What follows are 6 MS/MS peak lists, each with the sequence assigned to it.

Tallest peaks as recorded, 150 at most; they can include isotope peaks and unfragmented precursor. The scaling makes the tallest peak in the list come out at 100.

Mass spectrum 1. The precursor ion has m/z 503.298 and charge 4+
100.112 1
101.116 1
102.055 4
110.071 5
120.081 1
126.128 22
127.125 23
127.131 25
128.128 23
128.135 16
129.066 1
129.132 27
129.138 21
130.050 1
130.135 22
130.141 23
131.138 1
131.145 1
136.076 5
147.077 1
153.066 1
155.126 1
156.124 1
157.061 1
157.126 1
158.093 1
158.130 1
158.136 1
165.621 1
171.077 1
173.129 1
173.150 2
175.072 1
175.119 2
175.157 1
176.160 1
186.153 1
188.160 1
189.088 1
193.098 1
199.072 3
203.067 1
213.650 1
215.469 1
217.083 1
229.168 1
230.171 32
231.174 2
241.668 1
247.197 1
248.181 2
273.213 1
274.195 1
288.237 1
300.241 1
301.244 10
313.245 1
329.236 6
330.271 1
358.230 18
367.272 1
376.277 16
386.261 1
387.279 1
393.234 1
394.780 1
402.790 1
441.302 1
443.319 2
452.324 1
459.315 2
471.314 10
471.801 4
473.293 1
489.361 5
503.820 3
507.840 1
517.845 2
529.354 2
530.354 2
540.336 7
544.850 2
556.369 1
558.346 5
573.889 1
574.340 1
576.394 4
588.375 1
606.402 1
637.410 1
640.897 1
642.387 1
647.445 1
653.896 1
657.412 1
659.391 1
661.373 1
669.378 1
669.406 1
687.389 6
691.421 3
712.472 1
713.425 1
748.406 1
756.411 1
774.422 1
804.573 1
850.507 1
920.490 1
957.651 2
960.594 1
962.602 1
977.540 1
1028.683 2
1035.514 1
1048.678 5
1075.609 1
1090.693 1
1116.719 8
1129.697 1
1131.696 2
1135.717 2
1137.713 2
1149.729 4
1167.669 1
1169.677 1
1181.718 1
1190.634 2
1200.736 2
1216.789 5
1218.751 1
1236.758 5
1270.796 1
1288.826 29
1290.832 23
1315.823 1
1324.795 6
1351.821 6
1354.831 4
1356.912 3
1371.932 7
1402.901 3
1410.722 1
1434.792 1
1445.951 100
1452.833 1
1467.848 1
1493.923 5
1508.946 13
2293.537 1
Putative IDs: {"[+229.1629]-QLSESSTK[+229.1629]DSLK[+229.1629]": 0.99}
Peak assignments: tag ion (230.171) | tag reporter (129.132) | tag reporter (127.131) | tag reporter (127.125) | tag reporter (130.141) | tag reporter (128.128) | tag reporter (130.135) | tag reporter (126.128) | tag reporter (129.138) | b1 (358.230) | tag reporter (128.135) | y1 (376.277) | b2 (471.314) | b3-H2O (540.336) | b4 (687.389) | b3 (558.346) | y7 (1236.758) | y5 (1048.678) | y2 (489.361) | E immonium (102.055) | y6 (1149.729) | y3 (576.394) | y4 (691.421) | tag ion isotope (231.174) | a3 (530.354) | a2 (443.319) | a4 (659.391) | b5-H2O (756.411) | b4-H2O (669.378) | tag reporter (131.138) | b5 (774.422) | y9 (1452.833) | b9 (1434.792) | y7-H2O (1218.751) | int(TK[+229.1629]D) (574.340) | tag reporter (131.145) | int(STK[+229.1629]D) (661.373)

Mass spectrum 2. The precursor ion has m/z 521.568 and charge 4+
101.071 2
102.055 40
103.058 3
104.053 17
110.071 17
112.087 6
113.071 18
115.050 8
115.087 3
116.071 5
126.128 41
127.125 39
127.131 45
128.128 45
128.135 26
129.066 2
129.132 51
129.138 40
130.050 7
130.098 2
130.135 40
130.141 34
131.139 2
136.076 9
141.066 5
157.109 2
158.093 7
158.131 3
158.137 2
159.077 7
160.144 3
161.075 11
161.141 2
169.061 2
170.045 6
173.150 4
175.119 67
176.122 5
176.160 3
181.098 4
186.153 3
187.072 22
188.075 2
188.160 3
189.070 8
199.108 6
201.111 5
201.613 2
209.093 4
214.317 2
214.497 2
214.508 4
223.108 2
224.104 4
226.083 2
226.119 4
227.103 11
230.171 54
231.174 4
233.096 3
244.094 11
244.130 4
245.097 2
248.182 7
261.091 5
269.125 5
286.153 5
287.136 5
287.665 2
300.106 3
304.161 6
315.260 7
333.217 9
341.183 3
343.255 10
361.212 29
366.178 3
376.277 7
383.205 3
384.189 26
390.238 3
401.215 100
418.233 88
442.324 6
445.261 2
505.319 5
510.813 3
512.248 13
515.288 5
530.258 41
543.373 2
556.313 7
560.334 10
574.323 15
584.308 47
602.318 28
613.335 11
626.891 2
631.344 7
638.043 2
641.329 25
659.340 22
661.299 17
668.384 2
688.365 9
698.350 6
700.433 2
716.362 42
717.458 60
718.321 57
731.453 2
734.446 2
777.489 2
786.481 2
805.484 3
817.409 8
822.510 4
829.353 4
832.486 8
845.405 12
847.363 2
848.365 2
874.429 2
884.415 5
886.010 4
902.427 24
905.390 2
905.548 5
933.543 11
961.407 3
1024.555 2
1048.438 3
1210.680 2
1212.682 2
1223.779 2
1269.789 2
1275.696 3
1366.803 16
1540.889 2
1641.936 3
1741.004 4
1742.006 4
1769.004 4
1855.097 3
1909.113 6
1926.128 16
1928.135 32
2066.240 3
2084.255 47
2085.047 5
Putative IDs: {"[+229.1629]-IVTSTYK[+229.1629]DGK[+229.1629]GAR": 0.90}
Peak assignments: y1 (175.119) | y5 (717.458) | tag ion (230.171) | tag reporter (129.132) | tag reporter (128.128) | tag reporter (127.131) | tag reporter (126.128) | tag reporter (130.135) | tag reporter (129.138) | tag reporter (127.125) | tag reporter (130.141) | tag reporter (128.135) | b8 (1366.803) | b1 (343.255) | Y immonium (136.076) | y6 (832.486) | a1 (315.260) | y1-NH3 (158.093) | R-NH3 immonium (112.087) | b2 (442.324) | y3-NH3 (286.153) | y1 isotope (176.122) | y12 isotope (1742.006) | tag ion isotope (231.174) | y12 (1741.004) | y11 (1641.936) | y1-H2O (157.109) | b3 (543.373) | b5 (731.453) | y10 (1540.889) | y5-NH3 (700.433) | tag reporter (131.139)

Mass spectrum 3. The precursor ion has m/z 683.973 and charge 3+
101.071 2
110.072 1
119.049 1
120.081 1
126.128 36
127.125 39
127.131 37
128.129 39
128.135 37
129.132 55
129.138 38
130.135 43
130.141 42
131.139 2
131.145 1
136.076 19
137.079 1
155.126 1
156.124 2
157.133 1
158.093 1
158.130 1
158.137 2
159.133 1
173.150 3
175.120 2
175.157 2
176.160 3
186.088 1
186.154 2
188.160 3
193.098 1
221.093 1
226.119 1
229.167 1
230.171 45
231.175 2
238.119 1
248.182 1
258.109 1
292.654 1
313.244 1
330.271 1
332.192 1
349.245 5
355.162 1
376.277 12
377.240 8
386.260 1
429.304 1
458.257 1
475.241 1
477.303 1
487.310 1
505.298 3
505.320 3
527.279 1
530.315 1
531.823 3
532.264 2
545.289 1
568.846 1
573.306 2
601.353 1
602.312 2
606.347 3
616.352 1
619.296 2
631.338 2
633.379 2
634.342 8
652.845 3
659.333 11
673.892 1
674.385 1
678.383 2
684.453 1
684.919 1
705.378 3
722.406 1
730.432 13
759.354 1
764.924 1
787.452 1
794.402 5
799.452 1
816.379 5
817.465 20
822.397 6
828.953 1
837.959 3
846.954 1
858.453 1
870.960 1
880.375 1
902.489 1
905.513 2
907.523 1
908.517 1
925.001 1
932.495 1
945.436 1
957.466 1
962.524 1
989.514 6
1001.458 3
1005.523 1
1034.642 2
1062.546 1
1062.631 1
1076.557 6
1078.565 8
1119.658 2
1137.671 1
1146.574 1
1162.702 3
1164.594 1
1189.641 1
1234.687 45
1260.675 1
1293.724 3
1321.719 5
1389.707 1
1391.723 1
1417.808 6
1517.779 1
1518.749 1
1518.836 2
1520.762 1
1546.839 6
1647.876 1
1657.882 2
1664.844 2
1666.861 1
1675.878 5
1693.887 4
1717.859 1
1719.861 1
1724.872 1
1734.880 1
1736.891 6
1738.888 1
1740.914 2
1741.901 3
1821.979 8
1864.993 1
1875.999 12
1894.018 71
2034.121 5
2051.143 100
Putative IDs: {"[+229.1629]-GGGGSGGYYGQGGM[+15.9949]SGGGWR": 0.90}
Peak assignments: tag reporter (129.132) | tag ion (230.171) | tag reporter (130.135) | tag reporter (130.141) | tag reporter (127.125) | tag reporter (128.129) | tag reporter (129.138) | tag reporter (128.135) | tag reporter (127.131) | tag reporter (126.128) | Y immonium (136.076) | b7 (659.333) | b8 (822.397) | a8 (794.402) | y9-CH4SO (816.379) | y11-CH4SO (1001.458) | y6 (619.296) | y1 (175.120) | y5 (532.264) | a7 (631.338) | tag reporter (131.139) | tag ion isotope (231.175) | Q immonium (101.071) | b6 (602.312) | Y immonium isotope (137.079) | b5-H2O (527.279) | y8-CH4SO (759.354) | tag reporter (131.145) | y9 (880.375) | b5 (545.289) | y1-NH3 (158.093) | y4 (475.241) | b4 (458.257)

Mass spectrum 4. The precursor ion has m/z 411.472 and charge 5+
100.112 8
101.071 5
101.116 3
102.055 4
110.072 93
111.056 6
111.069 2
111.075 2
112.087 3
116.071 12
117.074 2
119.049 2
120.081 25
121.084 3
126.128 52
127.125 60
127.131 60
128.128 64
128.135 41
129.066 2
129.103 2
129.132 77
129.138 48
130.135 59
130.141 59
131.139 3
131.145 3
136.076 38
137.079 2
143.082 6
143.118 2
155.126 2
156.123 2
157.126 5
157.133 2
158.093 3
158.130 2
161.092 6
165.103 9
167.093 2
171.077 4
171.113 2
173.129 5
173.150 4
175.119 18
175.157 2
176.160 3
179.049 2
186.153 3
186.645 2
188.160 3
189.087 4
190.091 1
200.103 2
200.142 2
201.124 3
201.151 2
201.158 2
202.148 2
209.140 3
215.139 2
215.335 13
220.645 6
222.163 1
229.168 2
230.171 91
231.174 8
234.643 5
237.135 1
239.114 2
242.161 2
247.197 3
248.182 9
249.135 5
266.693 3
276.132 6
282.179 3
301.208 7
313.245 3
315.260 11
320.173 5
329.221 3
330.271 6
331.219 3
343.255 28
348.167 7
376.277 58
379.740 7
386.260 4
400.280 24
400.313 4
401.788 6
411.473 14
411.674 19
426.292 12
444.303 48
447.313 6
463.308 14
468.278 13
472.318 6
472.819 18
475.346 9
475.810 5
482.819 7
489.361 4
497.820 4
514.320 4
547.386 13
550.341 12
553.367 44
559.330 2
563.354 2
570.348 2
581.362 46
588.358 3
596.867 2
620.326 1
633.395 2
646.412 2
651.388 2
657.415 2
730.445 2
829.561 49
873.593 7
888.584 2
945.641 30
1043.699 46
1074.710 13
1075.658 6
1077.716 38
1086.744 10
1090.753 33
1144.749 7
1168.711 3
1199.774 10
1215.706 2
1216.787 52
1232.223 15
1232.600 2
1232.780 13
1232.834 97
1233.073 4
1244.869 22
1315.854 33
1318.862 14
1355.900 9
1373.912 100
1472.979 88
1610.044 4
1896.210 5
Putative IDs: {"[+229.1629]-ITHVEGK[+229.1629]K[+229.1629]PK[+229.1629]": 0.99}
Peak assignments: y6 (1373.912) | H immonium (110.072) | tag ion (230.171) | y7 (1472.979) | tag reporter (129.132) | tag reporter (128.128) | tag reporter (127.125) | tag reporter (127.131) | tag reporter (130.141) | tag reporter (130.135) | y1 (376.277) | tag reporter (126.128) | tag reporter (129.138) | b2 (444.303) | b3 (581.362) | a3 (553.367) | tag reporter (128.135) | b1 (343.255) | y5 (1244.869) | precursor(5+) isotope (411.674) | precursor(5+) (411.473) | b2-H2O (426.292) | a1 (315.260) | y6-H2O (1355.900) | tag ion isotope (231.174) | y8 (1610.044) | E immonium (102.055) | tag reporter (131.139) | b3-H2O(2+) (282.179) | tag reporter (131.145) | b3-H2O (563.354) | H immonium isotope (111.075)

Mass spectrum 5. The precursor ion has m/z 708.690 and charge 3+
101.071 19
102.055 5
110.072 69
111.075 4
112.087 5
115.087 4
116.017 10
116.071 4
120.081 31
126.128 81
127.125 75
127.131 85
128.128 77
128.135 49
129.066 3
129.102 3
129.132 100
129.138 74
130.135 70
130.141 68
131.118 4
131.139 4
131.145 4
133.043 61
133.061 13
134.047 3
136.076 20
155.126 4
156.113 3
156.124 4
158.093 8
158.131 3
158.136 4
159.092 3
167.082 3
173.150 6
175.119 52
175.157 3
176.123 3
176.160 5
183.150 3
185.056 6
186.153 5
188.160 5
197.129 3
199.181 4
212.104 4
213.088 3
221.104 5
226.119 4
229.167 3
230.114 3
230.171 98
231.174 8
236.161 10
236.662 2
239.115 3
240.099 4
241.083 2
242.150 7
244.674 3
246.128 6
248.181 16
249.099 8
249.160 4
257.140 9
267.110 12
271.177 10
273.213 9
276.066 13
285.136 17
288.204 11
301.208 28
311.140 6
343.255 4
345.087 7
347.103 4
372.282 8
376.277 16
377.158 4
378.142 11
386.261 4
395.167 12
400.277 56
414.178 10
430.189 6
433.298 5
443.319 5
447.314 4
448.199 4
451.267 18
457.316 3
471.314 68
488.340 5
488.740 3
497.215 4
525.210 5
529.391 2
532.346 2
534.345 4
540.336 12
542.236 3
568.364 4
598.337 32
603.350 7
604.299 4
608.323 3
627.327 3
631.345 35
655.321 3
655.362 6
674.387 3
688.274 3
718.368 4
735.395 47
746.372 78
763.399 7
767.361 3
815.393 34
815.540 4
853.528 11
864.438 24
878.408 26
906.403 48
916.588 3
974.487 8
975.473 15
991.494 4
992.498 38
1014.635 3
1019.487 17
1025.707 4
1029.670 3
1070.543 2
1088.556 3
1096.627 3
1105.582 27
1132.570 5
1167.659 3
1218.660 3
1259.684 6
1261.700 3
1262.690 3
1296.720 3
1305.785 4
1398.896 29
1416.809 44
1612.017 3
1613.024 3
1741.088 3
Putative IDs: {"[+229.1629]-AVAC[+57.0215]DC[+57.0215]LLQEHFYLR": 0.99}
Peak assignments: tag reporter (129.132) | tag ion (230.171) | tag reporter (127.131) | tag reporter (126.128) | b5 (746.372) | tag reporter (128.128) | tag reporter (127.125) | tag reporter (129.138) | tag reporter (130.135) | H immonium (110.072) | b3 (471.314) | tag reporter (130.141) | C(cam) immonium (133.043) | b2 (400.277) | y1 (175.119) | tag reporter (128.135) | b6 (906.403) | y5 (735.395) | y7 (992.498) | b4 (631.345) | y4 (598.337) | F immonium (120.081) | b1 (301.208) | y8 (1105.582) | a6 (878.408) | y6 (864.438) | Y immonium (136.076) | Q immonium (101.071) | y3 (451.267) | b7 (1019.487) | int(HF) (285.136) | b14(2+) (975.473) | int(C[+57.0215]D) (276.066) | int(EH) (267.110) | int(QEH) (395.167) | y2 (288.204) | int(EHF) (414.178) | y2-NH3 (271.177) | int(HF-CO) (257.140) | a1 (273.213) | y1-NH3 (158.093) | tag ion isotope (231.174) | a2 (372.282) | int(EH-H2O) (249.099) | y7-H2O (974.487) | a4 (603.350) | int(LQ) (242.150) | int(FY) (311.140) | b8 (1132.570) | a3 (443.319) | R-NH3 immonium (112.087) | E immonium (102.055) | tag reporter (131.139) | int(AC[+57.0215]D) (347.103) | a7 (991.494) | int(HFY) (448.199) | tag reporter (131.145) | H immonium isotope (111.075) | int(QEH-H2O) (377.158) | y5-NH3 (718.368) | y1 isotope (176.123) | y9 (1218.660) | C(cam) immonium isotope (134.047) | int(QEHF) (542.236) | y8-NH3 (1088.556) | int(EH-CO) (239.115)

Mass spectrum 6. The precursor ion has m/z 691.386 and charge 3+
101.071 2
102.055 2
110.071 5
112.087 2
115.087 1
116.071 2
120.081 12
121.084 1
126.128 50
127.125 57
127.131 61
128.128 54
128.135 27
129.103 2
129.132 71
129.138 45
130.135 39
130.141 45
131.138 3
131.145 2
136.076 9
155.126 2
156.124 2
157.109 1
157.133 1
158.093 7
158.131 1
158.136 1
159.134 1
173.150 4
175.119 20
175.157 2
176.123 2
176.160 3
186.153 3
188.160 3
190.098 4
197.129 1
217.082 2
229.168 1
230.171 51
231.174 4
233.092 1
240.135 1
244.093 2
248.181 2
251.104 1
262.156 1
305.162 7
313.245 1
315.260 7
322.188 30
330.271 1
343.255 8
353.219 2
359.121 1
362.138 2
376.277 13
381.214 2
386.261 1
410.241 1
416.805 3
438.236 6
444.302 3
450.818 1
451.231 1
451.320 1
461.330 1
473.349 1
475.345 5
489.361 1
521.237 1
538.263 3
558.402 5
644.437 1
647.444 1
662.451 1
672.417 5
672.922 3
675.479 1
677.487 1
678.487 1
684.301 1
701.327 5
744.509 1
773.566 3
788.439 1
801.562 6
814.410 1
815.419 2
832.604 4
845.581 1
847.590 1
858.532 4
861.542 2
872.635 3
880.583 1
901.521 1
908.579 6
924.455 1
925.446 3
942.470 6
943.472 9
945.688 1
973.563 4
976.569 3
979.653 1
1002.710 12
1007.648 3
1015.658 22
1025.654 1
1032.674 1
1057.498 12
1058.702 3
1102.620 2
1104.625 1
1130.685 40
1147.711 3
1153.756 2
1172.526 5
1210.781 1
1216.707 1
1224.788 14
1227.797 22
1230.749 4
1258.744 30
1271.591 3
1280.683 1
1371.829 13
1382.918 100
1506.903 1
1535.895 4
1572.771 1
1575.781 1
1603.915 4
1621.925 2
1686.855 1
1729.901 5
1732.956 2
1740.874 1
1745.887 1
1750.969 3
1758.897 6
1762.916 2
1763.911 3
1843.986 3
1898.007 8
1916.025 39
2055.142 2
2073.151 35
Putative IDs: {"[+229.1629]-LTK[+229.1629]VDDQIYSEFR": 0.99}
Peak assignments: tag reporter (129.132) | tag reporter (127.131) | tag reporter (127.125) | tag reporter (128.128) | tag ion (230.171) | tag reporter (126.128) | tag reporter (130.141) | tag reporter (129.138) | b6 (1130.685) | tag reporter (130.135) | b7 (1258.744) | y2 (322.188) | tag reporter (128.135) | b5 (1015.658) | y1 (175.119) | b8 (1371.829) | F immonium (120.081) | y8 (1057.498) | Y immonium (136.076) | b1 (343.255) | y2-NH3 (305.162) | a1 (315.260) | y1-NH3 (158.093) | y7 (942.470) | b3 (801.562) | y5 (701.327) | y12 (1729.901) | y9 (1172.526) | b10-H2O (1603.915) | a7 (1230.749) | tag ion isotope (231.174) | y7-NH3 (925.446) | a3 (773.566) | y4 (538.263) | tag reporter (131.138) | b11 (1750.969) | y10 (1271.591) | b2 (444.302) | R-NH3 immonium (112.087) | b10 (1621.925) | E immonium (102.055) | tag reporter (131.145) | Q immonium (101.071) | y1 isotope (176.123) | b11-H2O (1732.956) | F immonium isotope (121.084) | b4(2+) isotope (451.320) | b4(2+) (450.818) | y6 (814.410) | y5-NH3 (684.301) | y4-NH3 (521.237) | y3 (451.231) | y7-H2O (924.455) | y1-H2O (157.109) | int(DDQ) (359.121)

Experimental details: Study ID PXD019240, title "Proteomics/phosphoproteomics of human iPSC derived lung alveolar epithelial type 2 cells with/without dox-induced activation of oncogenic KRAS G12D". Species: Homo sapiens. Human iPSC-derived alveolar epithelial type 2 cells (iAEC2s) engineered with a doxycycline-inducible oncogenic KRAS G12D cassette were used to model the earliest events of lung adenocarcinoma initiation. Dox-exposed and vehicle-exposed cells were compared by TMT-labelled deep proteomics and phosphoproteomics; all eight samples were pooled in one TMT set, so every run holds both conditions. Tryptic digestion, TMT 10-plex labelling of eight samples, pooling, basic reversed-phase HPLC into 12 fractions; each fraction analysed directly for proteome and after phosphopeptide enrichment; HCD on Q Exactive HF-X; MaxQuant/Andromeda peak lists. Enzyme: trypsin. The peptides were measured on Q Exactive HF-X. Note that fragments of known charge are reported as if singly charged.